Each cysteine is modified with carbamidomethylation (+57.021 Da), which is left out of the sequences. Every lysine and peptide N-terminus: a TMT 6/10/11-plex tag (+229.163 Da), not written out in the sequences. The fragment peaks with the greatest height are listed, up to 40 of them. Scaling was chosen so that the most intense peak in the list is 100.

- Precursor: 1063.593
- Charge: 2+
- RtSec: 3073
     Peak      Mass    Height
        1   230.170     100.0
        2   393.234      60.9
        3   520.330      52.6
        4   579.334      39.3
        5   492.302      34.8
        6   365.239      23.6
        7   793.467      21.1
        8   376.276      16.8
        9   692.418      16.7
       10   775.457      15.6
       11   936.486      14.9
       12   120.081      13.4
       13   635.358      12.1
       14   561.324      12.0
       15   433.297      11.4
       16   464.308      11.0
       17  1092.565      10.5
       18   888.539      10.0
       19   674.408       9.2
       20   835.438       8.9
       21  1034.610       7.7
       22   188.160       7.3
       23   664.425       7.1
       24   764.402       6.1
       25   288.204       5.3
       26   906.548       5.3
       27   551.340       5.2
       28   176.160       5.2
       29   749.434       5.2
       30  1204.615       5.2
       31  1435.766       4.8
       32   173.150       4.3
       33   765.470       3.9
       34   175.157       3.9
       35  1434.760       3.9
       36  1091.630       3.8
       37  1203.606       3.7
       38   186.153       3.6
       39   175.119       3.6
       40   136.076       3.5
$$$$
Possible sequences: {"YVSLTIQGVTAEDSGK": "almost certain, 99%"}
Modifications: only the fixed ones | Elemental formula: C88[13C]8H158N20[15N]2O31 | Monoisotopic mass: 2125.1672 Da | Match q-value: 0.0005 | Neutral mass: 2125.171 Da | Stretches of unproven order: none
Labelled peaks: 136.076 [immonium Y] | 230.170 [intact tag] | 365.239 [a1] | 376.276 [y1] | 393.234 [b1] | 433.297 [y2] | 464.308 [a2] | 492.302 [b2] | 520.330 [y3] | 551.340 [a3] | 561.324 [b3-H2O] | 579.334 [b3] | 635.358 [y4] | 664.425 [a4] | 674.408 [b4-H2O] | 692.418 [b4] | 764.402 [y5] | 765.470 [a5] | 775.457 [b5-H2O] | 793.467 [b5] | 835.438 [y6] | 888.539 [b6-H2O] | 906.548 [b6] | 936.486 [y7] | 1034.610 [b7] | 1091.630 [b8] | 1092.565 [y9] | 1203.606 [y10-NH3] | 1204.615 [y10-NH3+i] | 1434.760 [y12] | 1435.766 [y12+i]

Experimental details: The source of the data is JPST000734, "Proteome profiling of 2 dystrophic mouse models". The biological source of the sample is Mus musculus. Cleaved with trypsin. Measured on Q Exactive (HCD).